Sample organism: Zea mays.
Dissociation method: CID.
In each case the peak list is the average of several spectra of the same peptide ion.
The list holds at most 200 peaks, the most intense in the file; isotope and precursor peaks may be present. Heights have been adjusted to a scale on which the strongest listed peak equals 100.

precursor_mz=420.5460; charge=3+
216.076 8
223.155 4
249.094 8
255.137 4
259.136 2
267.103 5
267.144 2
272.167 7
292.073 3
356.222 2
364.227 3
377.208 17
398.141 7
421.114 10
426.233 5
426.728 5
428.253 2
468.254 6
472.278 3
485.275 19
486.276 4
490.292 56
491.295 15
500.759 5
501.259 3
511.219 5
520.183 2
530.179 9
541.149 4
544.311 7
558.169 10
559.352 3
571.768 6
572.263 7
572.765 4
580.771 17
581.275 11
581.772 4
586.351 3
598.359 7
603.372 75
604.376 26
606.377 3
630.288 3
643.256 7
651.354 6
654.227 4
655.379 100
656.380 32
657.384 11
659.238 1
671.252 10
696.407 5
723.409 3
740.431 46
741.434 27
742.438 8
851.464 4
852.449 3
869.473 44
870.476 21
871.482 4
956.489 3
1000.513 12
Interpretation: VC[Carbamidomethyl]MEHLLTTR
Confidence: almost certain
Other contenders: n/a
Modified residues: carbamidomethylation on C2
Formula: C52H90N16O16S2
Calculated monoisotopic mass: 1258.6162 Da
Explained intensity: 64%
Peaks accounted for: 249.094 int EH-H2O, 259.136 y2-NH3, 267.103 int EH, 292.073 int C[Carbamidomethyl]M, 364.227 int HLL, 377.208 y3, 398.141 int MEH, 421.114 int C[Carbamidomethyl]ME, 426.233 y7-H2O^2+, 426.728 y7-NH3^2+, 472.278 y4-H2O, 490.292 y4, 491.295 y4 isotope, 500.759 y8^2+, 501.259 y8^2+ isotope, 511.219 int MEHL, 520.183 b4, 558.169 int C[Carbamidomethyl]MEH, 571.768 y9-H2O^2+, 572.263 y9-NH3^2+, 572.765 y9-NH3^2+ isotope, 580.771 y9^2+, 581.275 y9^2+ isotope, 581.772 y9^2+ 2nd isotope, 586.351 y5-NH3, 603.372 y5, 604.376 y5 isotope, 723.409 y6-NH3, 740.431 y6, 741.434 y6 isotope, 742.438 y6 2nd isotope, 851.464 y7-H2O, 852.449 y7-NH3, 869.473 y7, 870.476 y7 isotope, 871.482 y7 2nd isotope, 1000.513 y8